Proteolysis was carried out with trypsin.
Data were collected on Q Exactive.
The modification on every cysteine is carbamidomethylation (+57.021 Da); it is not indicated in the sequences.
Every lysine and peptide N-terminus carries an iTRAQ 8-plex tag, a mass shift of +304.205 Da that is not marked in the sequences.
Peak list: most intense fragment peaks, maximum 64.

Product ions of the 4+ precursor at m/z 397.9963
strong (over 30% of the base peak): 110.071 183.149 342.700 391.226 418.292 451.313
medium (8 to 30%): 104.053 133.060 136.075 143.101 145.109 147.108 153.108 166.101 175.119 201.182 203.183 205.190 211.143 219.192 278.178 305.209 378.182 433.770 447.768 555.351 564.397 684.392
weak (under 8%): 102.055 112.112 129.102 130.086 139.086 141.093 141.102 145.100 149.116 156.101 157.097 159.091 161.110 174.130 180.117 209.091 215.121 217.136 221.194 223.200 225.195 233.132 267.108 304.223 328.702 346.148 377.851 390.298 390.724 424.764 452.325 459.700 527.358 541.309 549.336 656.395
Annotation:
451.31,y1
564.40,y2
418.29,b1
555.35,b2
278.18,b2^2
684.39,b3
342.70,b3^2
391.23,b4^2
447.77,b5^2
390.30,a1
527.36,a2
656.40,a3
183.15,int(PI-CO)
211.14,int(PI)
267.11,int(HE)
102.06,imm. E
104.05,imm. M
110.07,imm. H
305.21,tag ion
Possible identities:
1. IHEPIMLK - 99%
Calculated monoisotopic mass: 1587.9632 Da
Cleavages seen: 7 of 7